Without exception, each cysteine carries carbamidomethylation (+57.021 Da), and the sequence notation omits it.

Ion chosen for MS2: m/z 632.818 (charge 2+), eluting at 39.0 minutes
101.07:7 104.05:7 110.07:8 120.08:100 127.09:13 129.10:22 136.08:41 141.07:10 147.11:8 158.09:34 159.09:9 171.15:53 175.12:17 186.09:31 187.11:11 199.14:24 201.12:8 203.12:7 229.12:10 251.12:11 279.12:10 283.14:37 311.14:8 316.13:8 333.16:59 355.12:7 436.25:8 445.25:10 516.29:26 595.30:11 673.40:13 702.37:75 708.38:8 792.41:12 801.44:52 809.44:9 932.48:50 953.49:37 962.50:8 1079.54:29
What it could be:
- NAFMVWAQAAR 99%
Modified residues: none; Calculated mass: 1263.6183 Da; Cleavages seen: 7 of 10; Measured neutral mass: 1263.621 Da
Labelled peaks: {"imm(Q)": 101.07, "imm(M)": 104.05, "imm(F)": 120.08, "a2": 158.09, "imm(W)": 159.09, "y1": 175.12, "b2": 186.09, "int(FM-CO)": 251.12, "int(FM)": 279.12, "b3-NH3": 316.13, "b3": 333.16, "y4": 445.25, "y5": 516.29, "y6": 702.37, "y7": 801.44, "y8": 932.48, "y9": 1079.54}

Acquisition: In terms of species, the sample is from Homo sapiens. Experimental condition: run type: fraction series; strain: Hep3B; material: cells; health: hepatocellular carcinoma; method: Q Exactive, data-dependent LC-MS/MS; fraction: fraction 19. The method of fragmentation was HCD.